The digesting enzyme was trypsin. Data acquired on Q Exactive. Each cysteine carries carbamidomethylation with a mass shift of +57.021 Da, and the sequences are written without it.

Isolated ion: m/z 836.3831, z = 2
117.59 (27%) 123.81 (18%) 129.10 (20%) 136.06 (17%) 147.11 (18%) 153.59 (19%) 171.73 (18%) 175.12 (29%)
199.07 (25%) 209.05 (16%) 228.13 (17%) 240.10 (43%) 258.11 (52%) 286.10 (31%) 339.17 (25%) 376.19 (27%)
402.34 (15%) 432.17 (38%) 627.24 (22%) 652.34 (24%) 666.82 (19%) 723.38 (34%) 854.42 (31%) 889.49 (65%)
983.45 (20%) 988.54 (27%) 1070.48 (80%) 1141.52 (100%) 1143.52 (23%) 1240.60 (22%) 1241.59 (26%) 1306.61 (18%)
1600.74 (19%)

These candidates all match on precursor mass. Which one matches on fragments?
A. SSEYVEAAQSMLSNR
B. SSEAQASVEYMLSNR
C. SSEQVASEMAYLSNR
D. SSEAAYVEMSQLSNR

Answer C: SSEQVASEMAYLSNR.

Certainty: almost certain
Assignments: 175.12 -> y1 | 228.13 -> QV internal | 240.10 -> EQ-18 internal | 258.11 -> EQ internal | 286.10 -> b3-18 | 376.19 -> y3 | 432.17 -> b4 | 652.34 -> y5 | 723.38 -> y6 | 854.42 -> y7 | 983.45 -> y8 | 1070.48 -> y9 | 1141.52 -> y10 | 1240.60 -> y11 | 1241.59 -> y11 isotope